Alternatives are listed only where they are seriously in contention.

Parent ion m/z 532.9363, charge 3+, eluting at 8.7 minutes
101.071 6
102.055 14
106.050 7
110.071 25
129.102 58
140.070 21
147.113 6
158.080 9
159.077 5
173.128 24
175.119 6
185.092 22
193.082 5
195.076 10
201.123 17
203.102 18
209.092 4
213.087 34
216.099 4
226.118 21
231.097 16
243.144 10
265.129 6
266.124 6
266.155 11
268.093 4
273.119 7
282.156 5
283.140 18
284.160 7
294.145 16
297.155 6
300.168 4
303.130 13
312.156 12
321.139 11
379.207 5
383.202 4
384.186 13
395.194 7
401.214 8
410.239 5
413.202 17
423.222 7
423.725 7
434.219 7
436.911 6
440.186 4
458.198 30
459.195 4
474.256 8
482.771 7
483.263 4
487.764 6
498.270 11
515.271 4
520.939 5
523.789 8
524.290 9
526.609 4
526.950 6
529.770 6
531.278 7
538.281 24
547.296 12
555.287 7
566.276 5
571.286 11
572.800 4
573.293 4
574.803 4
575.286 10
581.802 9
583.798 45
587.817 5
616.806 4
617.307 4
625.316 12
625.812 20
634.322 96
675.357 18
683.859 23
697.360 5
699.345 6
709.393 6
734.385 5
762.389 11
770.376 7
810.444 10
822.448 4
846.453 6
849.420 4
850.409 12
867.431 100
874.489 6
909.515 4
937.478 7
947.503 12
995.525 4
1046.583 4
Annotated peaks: 106.05 (y1) | 193.08 (y2) | 321.14 (y3) | 458.20 (y4) | 571.29 (y5) | 699.35 (y6) | 770.38 (y7) | 867.43 (y8) | 434.22 (y8^2) | 995.53 (y9) | 498.27 (y9^2) | 555.29 (y10^2) | 583.80 (y11^2) | 634.32 (y12^2) | 683.86 (y13^2) | 734.39 (y14^2) | 231.10 (b2) | 303.13 (y3-18) | 440.19 (y4-18) | 849.42 (y8-18) | 850.41 (y8-17) | 575.29 (y11-17^2) | 625.32 (y12-18^2) | 625.81 (y12-17^2) | 213.09 (b2-18) | 312.16 (b3-18) | 413.20 (b4-18) | 102.06 (a1) | 203.10 (a2) | 159.08 (TG internal) | 173.13 (TV-28 internal) | 201.12 (TV internal) | 216.10 (QS internal) | 243.14 (NK internal) | 266.12 (HQ internal) | 273.12 (TGN internal) | 297.16 (PAQ internal) | 300.17 (GNK internal) | 379.21 (QIH internal) | 401.21 (TGNK internal) | 410.24 (PAQI internal) | 547.30 (PAQIH internal) | 675.36 (PAQIHQ internal) | 101.07 (immonium Q) | 110.07 (immonium H)
Best candidate: ETVTGNKPAQIHQSS
Estimated probability: 99%
Mods: none | Monoisotopic mass: 1595.7903 Da | Precursor error: -2.0 ppm | Intensity explained: 60% | Bond coverage: 14 of 14 | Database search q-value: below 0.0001 | Source protein: ATP-dependent Clp protease ATP-binding subunit ClpX (clpX, B2UQZ1) | Protein's organism: Akkermansia muciniphila | Measured neutral mass: 1595.787 Da | Order not shown by the fragments: none

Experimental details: The sample was taken from Akkermansia muciniphila ATCC BAA-835. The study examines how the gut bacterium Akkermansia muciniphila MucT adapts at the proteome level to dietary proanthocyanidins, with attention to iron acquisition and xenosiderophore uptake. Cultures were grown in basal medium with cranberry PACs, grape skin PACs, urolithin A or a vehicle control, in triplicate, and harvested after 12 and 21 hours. Conditions of this sample: strain: MucT (ATCC BAA-835); material: cells; medium: basal medium; treatment: vehicle control; time: 21 h. Proteolysis was carried out with trypsin. Mass spectrometer Orbitrap Exploris 480, fragmentation HCD.